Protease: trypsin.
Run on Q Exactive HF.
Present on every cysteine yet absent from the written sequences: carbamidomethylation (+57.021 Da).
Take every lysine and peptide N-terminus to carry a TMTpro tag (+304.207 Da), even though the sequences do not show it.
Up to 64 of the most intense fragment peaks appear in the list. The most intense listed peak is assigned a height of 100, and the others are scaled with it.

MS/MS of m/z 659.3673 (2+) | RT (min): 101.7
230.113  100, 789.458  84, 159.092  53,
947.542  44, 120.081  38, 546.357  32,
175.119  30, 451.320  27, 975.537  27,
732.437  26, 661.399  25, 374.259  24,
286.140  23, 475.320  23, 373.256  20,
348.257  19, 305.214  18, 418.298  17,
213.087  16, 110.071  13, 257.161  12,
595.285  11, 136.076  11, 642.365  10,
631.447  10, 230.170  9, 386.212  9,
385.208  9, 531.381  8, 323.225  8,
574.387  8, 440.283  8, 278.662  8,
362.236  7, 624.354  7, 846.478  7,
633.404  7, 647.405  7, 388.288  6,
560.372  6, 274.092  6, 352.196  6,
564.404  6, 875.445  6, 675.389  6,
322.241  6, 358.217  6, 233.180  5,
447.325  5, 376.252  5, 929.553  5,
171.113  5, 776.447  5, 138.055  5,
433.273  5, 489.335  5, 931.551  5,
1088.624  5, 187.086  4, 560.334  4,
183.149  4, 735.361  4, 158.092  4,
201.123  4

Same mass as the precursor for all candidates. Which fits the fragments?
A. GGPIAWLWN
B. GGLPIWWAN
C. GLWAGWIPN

C
b and y ion matches: 1 for A, 1 for B and 8 for C.

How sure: 0.99
Fragment ions:
y2	230.113
b5	789.458
imm W	159.092
a6	947.542
b6	975.537
b4	732.437
b3	661.399
b2	475.320
cleaved tag	305.214
y2-NH3	213.087
b1	362.236
a3	633.404
a2	447.325
b7	1088.624